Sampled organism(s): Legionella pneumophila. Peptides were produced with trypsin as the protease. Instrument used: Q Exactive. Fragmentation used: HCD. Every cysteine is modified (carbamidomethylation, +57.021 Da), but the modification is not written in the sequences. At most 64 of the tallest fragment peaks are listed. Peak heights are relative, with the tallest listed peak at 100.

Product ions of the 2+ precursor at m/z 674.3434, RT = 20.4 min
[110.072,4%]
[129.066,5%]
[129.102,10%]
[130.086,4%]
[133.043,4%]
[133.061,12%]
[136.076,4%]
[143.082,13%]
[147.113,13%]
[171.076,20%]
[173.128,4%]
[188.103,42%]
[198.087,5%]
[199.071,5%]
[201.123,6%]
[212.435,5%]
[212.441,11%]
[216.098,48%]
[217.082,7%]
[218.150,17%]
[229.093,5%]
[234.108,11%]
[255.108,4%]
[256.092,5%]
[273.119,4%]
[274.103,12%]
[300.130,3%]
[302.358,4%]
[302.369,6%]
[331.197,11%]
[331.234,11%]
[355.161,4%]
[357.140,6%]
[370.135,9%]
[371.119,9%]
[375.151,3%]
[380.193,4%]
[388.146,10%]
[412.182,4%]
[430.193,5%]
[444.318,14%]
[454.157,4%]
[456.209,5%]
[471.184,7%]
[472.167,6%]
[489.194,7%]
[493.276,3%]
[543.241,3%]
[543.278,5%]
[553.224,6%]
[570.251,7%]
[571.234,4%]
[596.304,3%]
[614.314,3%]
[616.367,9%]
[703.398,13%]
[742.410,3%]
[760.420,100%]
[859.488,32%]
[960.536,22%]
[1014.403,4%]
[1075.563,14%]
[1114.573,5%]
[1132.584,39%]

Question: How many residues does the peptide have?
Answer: 14 residues long.

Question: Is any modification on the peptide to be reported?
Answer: No.

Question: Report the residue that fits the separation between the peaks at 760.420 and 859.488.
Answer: Between the peaks lies a gap of 99.068, matching valine (V), for which the residue mass is 99.068.

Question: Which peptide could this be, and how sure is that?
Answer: NTGDTVGSGDLLAK - confident, 99%

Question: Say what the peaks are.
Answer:
m/z 129.102: y1-H2O
m/z 130.086: y1-NH3
m/z 147.113: y1
m/z 188.103: a2
m/z 198.087: b2-H2O
m/z 199.071: b2-NH3
m/z 201.123: y2-NH3
m/z 216.098: b2
m/z 217.082: internal DT
m/z 218.150: y2
m/z 255.108: b3-H2O
m/z 256.092: b3-NH3
m/z 273.119: b3
m/z 274.103: internal TGD
m/z 331.234: y3
m/z 370.135: b4-H2O
m/z 371.119: b4-NH3
m/z 375.151: internal TGDT
m/z 388.146: b4
m/z 444.318: y4
m/z 471.184: b5-H2O
m/z 472.167: b5-NH3
m/z 489.194: b5
m/z 570.251: b6-H2O
m/z 571.234: b6-NH3
m/z 616.367: y6
m/z 703.398: y7
m/z 742.410: y8-H2O
m/z 760.420: y8
m/z 859.488: y9
m/z 960.536: y10
m/z 1075.563: y11
m/z 1114.573: y12-H2O
m/z 1132.584: y12